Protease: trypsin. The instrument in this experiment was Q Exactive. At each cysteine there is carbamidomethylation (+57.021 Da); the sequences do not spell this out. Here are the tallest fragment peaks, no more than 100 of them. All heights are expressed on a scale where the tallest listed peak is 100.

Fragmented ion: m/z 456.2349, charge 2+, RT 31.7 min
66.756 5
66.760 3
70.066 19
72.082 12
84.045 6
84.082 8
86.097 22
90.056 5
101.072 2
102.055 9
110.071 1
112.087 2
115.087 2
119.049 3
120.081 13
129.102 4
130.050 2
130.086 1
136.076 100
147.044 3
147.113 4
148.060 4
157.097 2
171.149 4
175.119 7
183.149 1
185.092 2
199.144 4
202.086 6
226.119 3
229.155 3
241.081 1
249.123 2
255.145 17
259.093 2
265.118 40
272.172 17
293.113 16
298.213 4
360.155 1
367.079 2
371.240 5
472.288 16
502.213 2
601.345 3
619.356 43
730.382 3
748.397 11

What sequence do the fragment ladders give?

The neutral mass calculated from the precursor m/z 456.2349 and charge 2+ is 910.455 Da.

y ladder as read from the C-terminus, with water plus a proton (19.018) as the base:
y1 175.119: +156.101 = R
y2 272.172: +97.053 = P
y3 371.240: +99.068 = V
y4 472.288: +101.048 = T
y5 619.356: +147.068 = F
y6 748.397: +129.041 = E
From the last y ion to the whole peptide (MH+): 163.07 = Y

The sequence assigned to this spectrum is YEFTVPR, and its computed mass is 910.455 Da.

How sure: 99%
Fragment annotation: 70.07 imm. P, 72.08 imm. V, 84.05 imm. E-H2O, 102.06 imm. E, 112.09 imm. R-NH3, 120.08 imm. F, 136.08 imm. Y, 175.12 y1, 249.12 int FT, 255.15 y2-NH3, 265.12 a2, 272.17 y2, 293.11 b2, 371.24 y3, 472.29 y4, 601.35 y5-H2O, 619.36 y5, 730.38 y6-H2O, 748.40 y6